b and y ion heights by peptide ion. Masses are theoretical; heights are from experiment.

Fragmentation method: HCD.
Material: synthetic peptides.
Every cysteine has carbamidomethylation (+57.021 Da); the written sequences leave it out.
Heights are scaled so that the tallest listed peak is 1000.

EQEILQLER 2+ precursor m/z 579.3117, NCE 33
mz = 175.119, intensity = 268, assignment = y1+ / mz = 258.108, intensity = 138, assignment = b2+
mz = 304.162, intensity = 131, assignment = y2+ / mz = 387.151, intensity = 136, assignment = b3+
mz = 417.246, intensity = 248, assignment = y3+ / mz = 545.304, intensity = 440, assignment = y4+
mz = 658.388, intensity = 1000, assignment = y5+ / mz = 771.472, intensity = 419, assignment = y6+
mz = 900.515, intensity = 639, assignment = y7+

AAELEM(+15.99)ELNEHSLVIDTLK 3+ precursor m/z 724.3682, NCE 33
mz = 143.081, intensity = 1000, assignment = b2+ / mz = 147.113, intensity = 362, assignment = y1+
mz = 260.197, intensity = 250, assignment = y2+ / mz = 272.124, intensity = 769, assignment = b3+
mz = 361.245, intensity = 356, assignment = y3+ / mz = 385.208, intensity = 91, assignment = b4+
mz = 476.271, intensity = 302, assignment = y4+ / mz = 513.303, intensity = 112, assignment = y9++
mz = 514.251, intensity = 32, assignment = b5+ / mz = 577.824, intensity = 25, assignment = y10++
mz = 589.356, intensity = 318, assignment = y5+ / mz = 634.846, intensity = 197, assignment = y11++
mz = 661.286, intensity = 23, assignment = b6+ / mz = 688.424, intensity = 226, assignment = y6+
mz = 691.388, intensity = 246, assignment = y12++ / mz = 755.909, intensity = 283, assignment = y13++
mz = 790.329, intensity = 29, assignment = b7+ / mz = 801.508, intensity = 167, assignment = y7+
mz = 829.427, intensity = 374, assignment = y14++ / mz = 888.540, intensity = 501, assignment = y8+
mz = 893.948, intensity = 334, assignment = y15++ / mz = 950.490, intensity = 268, assignment = y16++
mz = 956.454, intensity = 21, assignment = b17++ / mz = 1015.012, intensity = 61, assignment = y17++
mz = 1025.599, intensity = 348, assignment = y9+ / mz = 1050.530, intensity = 22, assignment = y18++
mz = 1154.642, intensity = 163, assignment = y10+ / mz = 1268.684, intensity = 306, assignment = y11+
mz = 1381.769, intensity = 105, assignment = y12+ / mz = 1510.811, intensity = 56, assignment = y13+

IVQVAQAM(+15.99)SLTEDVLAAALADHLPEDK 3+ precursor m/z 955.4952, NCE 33
mz = 147.113, intensity = 511, assignment = y1+ / mz = 213.160, intensity = 311, assignment = b2+
mz = 341.218, intensity = 1000, assignment = b3+ / mz = 488.235, intensity = 895, assignment = y4+
mz = 511.324, intensity = 187, assignment = b5+ / mz = 682.364, intensity = 329, assignment = y13++
mz = 738.378, intensity = 294, assignment = y6+ / mz = 853.405, intensity = 267, assignment = y7+
mz = 1037.526, intensity = 257, assignment = y9+ / mz = 1108.563, intensity = 290, assignment = y10+
mz = 1250.638, intensity = 619, assignment = y12+ / mz = 1262.634, intensity = 682, assignment = y24++
mz = 1363.722, intensity = 557, assignment = y13+